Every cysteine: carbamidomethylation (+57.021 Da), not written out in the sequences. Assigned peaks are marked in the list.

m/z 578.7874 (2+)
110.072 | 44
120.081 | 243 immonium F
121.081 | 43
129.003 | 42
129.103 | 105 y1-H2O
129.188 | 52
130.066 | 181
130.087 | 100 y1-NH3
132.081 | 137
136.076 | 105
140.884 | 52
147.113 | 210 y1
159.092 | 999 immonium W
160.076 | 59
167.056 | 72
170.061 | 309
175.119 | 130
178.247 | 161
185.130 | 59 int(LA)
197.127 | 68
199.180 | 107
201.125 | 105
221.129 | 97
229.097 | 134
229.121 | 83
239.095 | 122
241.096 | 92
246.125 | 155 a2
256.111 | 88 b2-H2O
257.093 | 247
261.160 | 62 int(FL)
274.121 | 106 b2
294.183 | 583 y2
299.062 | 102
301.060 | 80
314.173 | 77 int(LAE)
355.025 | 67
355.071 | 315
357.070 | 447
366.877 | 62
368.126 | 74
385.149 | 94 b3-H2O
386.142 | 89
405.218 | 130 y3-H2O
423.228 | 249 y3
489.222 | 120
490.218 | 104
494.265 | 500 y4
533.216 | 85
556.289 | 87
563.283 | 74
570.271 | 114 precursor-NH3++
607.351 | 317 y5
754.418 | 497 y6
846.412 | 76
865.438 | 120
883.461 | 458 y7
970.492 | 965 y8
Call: WSEFLAEFK, very strong
Elemental formula: C57H77N11O15
Share of listed intensity explained: 58%
Bond coverage: 8 of 8
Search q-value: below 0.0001
Precursor neutral mass: 1155.560 Da
Order taken from the database: none

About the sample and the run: Source organism: Caenorhabditis elegans. Protease used: trypsin. MS/MS on Orbitrap Fusion Lumos, fragmentation by HCD.